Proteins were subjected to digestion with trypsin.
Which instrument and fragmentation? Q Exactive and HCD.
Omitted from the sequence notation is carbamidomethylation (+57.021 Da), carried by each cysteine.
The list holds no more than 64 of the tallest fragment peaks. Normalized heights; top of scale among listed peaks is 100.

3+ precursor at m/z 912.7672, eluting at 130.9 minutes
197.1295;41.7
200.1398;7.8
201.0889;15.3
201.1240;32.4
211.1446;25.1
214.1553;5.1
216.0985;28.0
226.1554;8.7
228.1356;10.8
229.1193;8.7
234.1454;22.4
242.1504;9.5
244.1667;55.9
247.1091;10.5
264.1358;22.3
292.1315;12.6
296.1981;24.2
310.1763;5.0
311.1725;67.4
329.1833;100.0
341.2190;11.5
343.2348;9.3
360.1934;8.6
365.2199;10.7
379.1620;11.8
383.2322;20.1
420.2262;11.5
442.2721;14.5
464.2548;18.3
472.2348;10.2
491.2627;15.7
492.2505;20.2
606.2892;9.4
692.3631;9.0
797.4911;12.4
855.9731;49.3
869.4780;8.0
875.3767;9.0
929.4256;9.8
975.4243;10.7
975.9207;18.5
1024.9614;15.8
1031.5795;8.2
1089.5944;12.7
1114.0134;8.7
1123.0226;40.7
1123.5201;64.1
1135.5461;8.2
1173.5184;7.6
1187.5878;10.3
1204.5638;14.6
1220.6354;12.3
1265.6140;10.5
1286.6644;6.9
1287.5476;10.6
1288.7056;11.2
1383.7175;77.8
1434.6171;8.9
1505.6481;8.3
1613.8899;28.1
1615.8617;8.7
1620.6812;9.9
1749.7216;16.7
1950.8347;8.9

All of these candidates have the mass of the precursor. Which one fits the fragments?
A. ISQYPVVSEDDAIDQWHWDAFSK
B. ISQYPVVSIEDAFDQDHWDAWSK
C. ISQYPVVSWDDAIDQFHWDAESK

Answer: B
Matches among the b and y ions: 8 for A, 19 for B and 8 for C.

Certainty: near certain, 99%
Peak labels: {"197.13": "int. PV", "201.12": "b2", "216.10": "int. SQ", "234.15": "y2", "264.14": "int. QY-28", "292.13": "int. QY", "296.20": "int. PVV", "311.17": "b3-18", "329.18": "b3", "360.19": "int. YPV", "379.16": "int. SQY", "383.23": "int. PVVS", "420.23": "y3", "464.25": "a4", "491.26": "y4", "492.25": "b4", "606.29": "y5", "875.38": "y14^2+", "929.43": "y7", "975.42": "y16^2+", "975.92": "y16^2+ M+1", "1024.96": "y17^2+", "1114.01": "y19-18^2+", "1123.02": "y19^2+", "1123.52": "b19^2+", "1204.56": "y20^2+", "1287.55": "y10", "1434.62": "y11", "1505.65": "y12", "1620.68": "y13", "1749.72": "y14"}